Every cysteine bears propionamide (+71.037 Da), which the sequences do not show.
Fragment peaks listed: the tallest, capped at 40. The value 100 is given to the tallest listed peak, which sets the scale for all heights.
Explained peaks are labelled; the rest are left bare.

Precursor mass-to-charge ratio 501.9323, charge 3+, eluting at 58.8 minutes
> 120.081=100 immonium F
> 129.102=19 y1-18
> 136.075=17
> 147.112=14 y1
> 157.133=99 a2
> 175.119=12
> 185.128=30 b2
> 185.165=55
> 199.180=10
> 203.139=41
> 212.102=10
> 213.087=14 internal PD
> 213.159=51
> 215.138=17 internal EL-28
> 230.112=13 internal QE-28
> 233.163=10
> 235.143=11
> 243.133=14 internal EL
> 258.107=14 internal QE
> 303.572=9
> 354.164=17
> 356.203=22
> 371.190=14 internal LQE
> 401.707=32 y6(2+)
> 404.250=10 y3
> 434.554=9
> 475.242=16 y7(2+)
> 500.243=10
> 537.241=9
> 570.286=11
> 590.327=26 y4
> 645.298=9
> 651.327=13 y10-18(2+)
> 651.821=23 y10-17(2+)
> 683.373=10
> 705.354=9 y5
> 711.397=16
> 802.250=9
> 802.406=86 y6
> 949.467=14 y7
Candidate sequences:
1. ALQELFPDWKEK: near certain
Modifications: none | Theoretical neutral mass: 1502.7769 Da | Intensity explained: 62% | Bonds covered: 7 of 11 | Taxon: Bos taurus | Order not fixed by the main ion series: A1-L2, Q3-L5, K10-E11

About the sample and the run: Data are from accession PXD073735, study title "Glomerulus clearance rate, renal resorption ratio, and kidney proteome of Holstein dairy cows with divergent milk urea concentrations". The origin of the sample is Bos taurus. The sample: strain: German Holstein; material: kidney cortex and medulla; medium: total mixed ration, 15% crude protein. The peptides result from digestion with trypsin. Acquired on Q Exactive HF.